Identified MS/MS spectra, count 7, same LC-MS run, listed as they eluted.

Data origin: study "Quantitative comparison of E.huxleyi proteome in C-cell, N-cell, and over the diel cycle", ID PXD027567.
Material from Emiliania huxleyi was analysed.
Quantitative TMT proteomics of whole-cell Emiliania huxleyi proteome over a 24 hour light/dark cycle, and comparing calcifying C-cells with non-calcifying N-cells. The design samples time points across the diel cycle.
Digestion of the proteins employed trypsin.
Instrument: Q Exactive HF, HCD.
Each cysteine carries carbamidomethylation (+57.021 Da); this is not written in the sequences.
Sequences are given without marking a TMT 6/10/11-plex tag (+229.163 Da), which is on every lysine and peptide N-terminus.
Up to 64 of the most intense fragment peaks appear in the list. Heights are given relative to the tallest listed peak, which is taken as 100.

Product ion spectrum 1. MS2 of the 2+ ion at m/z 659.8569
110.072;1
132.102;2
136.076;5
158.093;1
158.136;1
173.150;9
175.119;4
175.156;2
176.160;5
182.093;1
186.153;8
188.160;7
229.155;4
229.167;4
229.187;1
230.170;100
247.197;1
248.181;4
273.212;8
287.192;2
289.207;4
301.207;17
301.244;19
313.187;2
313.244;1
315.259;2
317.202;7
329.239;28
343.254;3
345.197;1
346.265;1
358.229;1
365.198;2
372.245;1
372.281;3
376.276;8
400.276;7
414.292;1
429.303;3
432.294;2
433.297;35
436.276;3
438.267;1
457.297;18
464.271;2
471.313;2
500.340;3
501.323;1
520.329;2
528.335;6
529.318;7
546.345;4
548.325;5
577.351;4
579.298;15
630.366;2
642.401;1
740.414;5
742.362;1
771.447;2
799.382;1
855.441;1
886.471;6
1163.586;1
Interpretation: SFDYGSGK [0.99]
Modified residues: only the fixed ones
Molecular formula: C54[13C]8H93N11[15N]2O18
Theoretical neutral mass: 1317.6971 Da
Explained intensity: 47%
Order not fixed by the main ion series: none
Annotated peaks: 376.276 (y1); 433.297 (y2); 520.329 (y3); 577.351 (y4); 740.414 (y5); 855.441 (y6); 317.202 (b1); 464.271 (b2); 579.298 (b3); 742.362 (b4); 799.382 (b5); 289.207 (a1); 436.276 (a2); 136.076 (Y immonium); 230.170 (whole tag)

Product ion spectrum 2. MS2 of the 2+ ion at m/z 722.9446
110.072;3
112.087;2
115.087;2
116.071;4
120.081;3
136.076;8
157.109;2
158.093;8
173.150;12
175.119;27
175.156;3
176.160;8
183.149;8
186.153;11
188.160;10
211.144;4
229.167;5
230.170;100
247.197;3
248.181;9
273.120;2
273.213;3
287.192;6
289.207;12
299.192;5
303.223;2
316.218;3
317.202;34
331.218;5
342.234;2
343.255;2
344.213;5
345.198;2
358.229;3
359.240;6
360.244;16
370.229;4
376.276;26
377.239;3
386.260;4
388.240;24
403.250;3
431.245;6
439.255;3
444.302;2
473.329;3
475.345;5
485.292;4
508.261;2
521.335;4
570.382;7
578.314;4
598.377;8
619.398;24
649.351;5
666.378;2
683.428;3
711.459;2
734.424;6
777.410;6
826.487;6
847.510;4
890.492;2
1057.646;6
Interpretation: SAPIIDGSVK [0.99]
Modified residues: only the fixed ones
Molecular formula: C59[13C]8H115N13[15N]2O19
Theoretical neutral mass: 1443.8703 Da
Explained intensity: 57%
Order not fixed by the main ion series: G7-S8
Annotated peaks: 376.276 (y1); 475.345 (y2); 619.398 (y4); 734.424 (y5); 847.510 (y6); 1057.646 (y8); 317.202 (b1); 388.240 (b2); 485.292 (b3); 598.377 (b4); 711.459 (b5); 826.487 (b6); 370.229 (b2-18); 289.207 (a1); 360.244 (a2); 570.382 (a4); 439.255 (PIID internal); 230.170 (whole tag)

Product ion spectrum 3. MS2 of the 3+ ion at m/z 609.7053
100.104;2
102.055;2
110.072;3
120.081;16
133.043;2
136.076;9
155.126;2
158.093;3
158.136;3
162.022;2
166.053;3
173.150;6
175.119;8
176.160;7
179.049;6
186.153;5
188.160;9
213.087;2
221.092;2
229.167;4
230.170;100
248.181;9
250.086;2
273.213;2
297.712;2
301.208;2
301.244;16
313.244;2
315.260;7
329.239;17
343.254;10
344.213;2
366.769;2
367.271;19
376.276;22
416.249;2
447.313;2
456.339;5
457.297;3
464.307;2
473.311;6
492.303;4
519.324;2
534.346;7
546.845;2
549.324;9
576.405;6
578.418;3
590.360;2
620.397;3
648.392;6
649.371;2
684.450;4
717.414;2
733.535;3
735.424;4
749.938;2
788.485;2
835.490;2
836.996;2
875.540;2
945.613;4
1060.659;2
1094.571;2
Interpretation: VYGVSFPDKK [0.99]
Modified residues: only the fixed ones
Molecular formula: C78[13C]12H142N15[15N]3O21
Theoretical neutral mass: 1826.0911 Da
Explained intensity: 62%
Order not fixed by the main ion series: P7-D8
Annotated peaks: 376.276 (y1); 733.535 (y2); 367.271 (y2^2+); 945.613 (y4); 473.311 (y4^2+); 546.845 (y5^2+); 590.360 (y6^2+); 749.938 (y9^2+); 329.239 (b1); 492.303 (b2); 549.324 (b3); 648.392 (b4); 735.424 (b5); 1094.571 (b8); 717.414 (b5-18); 301.244 (a1); 464.307 (a2); 620.397 (a4); 120.081 (F immonium); 136.076 (Y immonium); 230.170 (whole tag)

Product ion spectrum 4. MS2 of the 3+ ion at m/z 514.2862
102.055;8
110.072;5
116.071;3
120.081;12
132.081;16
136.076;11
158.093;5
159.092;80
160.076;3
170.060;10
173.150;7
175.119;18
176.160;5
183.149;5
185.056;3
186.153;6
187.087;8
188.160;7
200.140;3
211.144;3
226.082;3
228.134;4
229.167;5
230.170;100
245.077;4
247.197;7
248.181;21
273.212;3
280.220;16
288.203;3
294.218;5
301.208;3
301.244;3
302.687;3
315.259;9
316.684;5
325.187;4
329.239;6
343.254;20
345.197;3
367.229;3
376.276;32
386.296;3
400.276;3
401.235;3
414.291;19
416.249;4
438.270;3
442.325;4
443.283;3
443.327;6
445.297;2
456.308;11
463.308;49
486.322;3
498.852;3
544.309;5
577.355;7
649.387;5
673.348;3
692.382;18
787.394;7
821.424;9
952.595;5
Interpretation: LAYDEAWSK [0.99]
Modified residues: only the fixed ones
Molecular formula: C66[13C]8H111N13[15N]2O20
Theoretical neutral mass: 1539.8339 Da
Explained intensity: 58%
Order not fixed by the main ion series: none
Annotated peaks: 376.276 (y1); 463.308 (y2); 649.387 (y3); 343.254 (b1); 414.291 (b2); 577.355 (b3); 692.382 (b4); 821.424 (b5); 445.297 (y2-18); 316.684 (y3-17^2+); 315.259 (a1); 386.296 (a2); 245.077 (DE internal); 102.055 (E immonium); 136.076 (Y immonium); 159.092 (W immonium); 230.170 (whole tag)

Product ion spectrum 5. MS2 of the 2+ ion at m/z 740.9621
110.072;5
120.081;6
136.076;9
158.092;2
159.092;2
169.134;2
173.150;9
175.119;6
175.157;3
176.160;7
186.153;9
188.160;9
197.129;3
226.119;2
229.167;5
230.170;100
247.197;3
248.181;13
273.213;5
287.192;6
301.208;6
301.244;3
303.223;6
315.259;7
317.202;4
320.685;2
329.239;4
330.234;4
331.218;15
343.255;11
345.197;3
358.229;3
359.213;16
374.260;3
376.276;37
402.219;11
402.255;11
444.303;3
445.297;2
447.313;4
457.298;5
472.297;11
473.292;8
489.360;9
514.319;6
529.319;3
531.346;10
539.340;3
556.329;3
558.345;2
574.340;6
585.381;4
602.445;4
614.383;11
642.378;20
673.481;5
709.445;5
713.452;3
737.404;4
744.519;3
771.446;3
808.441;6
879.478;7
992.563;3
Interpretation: TAATYAALLK [0.99]
Modified residues: only the fixed ones
Molecular formula: C63[13C]8H119N13[15N]2O18
Theoretical neutral mass: 1479.9067 Da
Explained intensity: 48%
Order not fixed by the main ion series: none
Annotated peaks: 376.276 (y1); 489.360 (y2); 602.445 (y3); 673.481 (y4); 744.519 (y5); 331.218 (b1); 402.255 (b2); 473.292 (b3); 574.340 (b4); 737.404 (b5); 808.441 (b6); 879.478 (b7); 992.563 (b8); 556.329 (b4-18); 303.223 (a1); 374.260 (a2); 445.297 (a3); 136.076 (Y immonium); 230.170 (whole tag)

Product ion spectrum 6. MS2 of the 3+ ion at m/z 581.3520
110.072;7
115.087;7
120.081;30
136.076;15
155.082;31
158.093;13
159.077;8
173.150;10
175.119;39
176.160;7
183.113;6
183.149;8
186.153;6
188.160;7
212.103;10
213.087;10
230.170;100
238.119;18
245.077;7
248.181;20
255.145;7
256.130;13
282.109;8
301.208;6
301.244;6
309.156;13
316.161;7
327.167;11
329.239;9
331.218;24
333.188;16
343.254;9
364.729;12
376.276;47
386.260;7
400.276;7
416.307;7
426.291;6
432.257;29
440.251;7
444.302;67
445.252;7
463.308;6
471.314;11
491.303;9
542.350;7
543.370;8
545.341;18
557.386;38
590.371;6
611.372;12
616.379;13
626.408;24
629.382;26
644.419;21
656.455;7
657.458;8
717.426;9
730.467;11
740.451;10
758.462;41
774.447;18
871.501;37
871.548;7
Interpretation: TLLSNIPGTAIVGTR [0.99]
Modified residues: only the fixed ones
Molecular formula: C74[13C]4H137N20[15N]O23
Theoretical neutral mass: 1741.0301 Da
Explained intensity: 62%
Order not fixed by the main ion series: G13-T14
Annotated peaks: 175.119 (y1); 333.188 (y3); 432.257 (y4); 545.341 (y5); 616.379 (y6); 717.426 (y7); 774.447 (y8); 871.501 (y9); 331.218 (b1); 444.302 (b2); 557.386 (b3); 644.419 (b4); 758.462 (b5); 871.548 (b6); 158.093 (y1-17); 316.161 (y3-17); 426.291 (b2-18); 626.408 (b4-18); 740.451 (b5-18); 416.307 (a2); 730.467 (a5); 155.082 (PG internal); 159.077 (GT internal); 238.119 (PGT-18 internal); 256.130 (PGT internal); 327.167 (PGTA internal); 440.251 (PGTAI internal); 230.170 (whole tag)

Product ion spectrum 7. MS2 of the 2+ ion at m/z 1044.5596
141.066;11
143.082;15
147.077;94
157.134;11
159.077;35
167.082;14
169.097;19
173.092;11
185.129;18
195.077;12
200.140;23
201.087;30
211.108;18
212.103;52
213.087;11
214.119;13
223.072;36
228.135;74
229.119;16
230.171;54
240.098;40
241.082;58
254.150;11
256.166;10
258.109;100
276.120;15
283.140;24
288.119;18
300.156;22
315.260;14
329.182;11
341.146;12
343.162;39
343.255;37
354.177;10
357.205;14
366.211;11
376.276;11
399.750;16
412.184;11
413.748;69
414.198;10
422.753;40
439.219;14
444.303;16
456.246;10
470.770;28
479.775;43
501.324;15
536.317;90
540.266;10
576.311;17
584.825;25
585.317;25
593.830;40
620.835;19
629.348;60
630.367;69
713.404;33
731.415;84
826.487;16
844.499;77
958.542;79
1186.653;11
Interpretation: ITGETLNLDALAAAASAEQ [0.99]
Modified residues: only the fixed ones
Molecular formula: C86[13C]4H151N22[15N]O33
Theoretical neutral mass: 2087.0949 Da
Explained intensity: 43%
Order not fixed by the main ion series: L8-D9, A10-A17
Annotated peaks: 147.077 (y1); 276.120 (y2); 343.255 (b1); 444.303 (b2); 501.324 (b3); 630.367 (b4); 731.415 (b5); 844.499 (b6); 958.542 (b7); 1186.653 (b9); 258.109 (y2-18); 713.404 (b5-18); 826.487 (b6-18); 315.260 (a1); 214.119 (AAA internal); 256.166 (ALA internal); 288.119 (TGE internal); 300.156 (LDA internal); 329.182 (TLN internal); 343.162 (NLD internal); 414.198 (NLDA internal); 456.246 (LNLD internal); 230.171 (whole tag)